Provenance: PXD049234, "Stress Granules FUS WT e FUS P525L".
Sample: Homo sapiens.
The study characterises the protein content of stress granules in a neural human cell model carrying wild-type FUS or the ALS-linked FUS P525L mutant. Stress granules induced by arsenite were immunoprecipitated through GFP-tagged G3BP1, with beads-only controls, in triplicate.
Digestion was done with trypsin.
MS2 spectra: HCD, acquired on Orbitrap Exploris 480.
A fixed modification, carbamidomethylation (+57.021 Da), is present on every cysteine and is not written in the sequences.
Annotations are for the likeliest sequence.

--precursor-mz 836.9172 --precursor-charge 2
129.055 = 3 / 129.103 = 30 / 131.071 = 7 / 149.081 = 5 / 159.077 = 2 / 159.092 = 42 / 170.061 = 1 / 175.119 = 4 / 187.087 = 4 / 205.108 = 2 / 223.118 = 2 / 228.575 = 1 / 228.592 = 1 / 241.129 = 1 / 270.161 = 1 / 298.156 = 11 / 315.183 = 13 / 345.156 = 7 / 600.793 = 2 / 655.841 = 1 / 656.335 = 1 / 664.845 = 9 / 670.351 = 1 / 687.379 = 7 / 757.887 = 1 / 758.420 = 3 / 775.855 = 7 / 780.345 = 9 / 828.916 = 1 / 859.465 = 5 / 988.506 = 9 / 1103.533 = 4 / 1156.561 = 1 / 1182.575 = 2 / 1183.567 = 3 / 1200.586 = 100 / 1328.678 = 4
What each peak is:
mz,ion
175.119,y1 +R
687.379,y6
758.420,y7 +A
859.465,y8 +T
988.506,y9 +E
1103.533,y10 +D
1200.586,y11 +P
600.793,y11++
1328.678,y12 +K
664.845,y12++
757.887,y13++ +W
159.077,b2 +SA
345.156,b3 +W
670.351,y6-NH3
1182.575,y11-H2O
1183.567,y11-NH3
655.841,y12-H2O++
656.335,y12-NH3++
315.183,internal WK
159.092,immonium W
Peptide matches:
- SAWKPDETAPQSSLR, very high
Modified residues: none; Calculated mass: 1671.8216 Da; Share of listed intensity explained: 71%; Cleavages seen: 9 of 14; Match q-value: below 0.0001; Species: Homo sapiens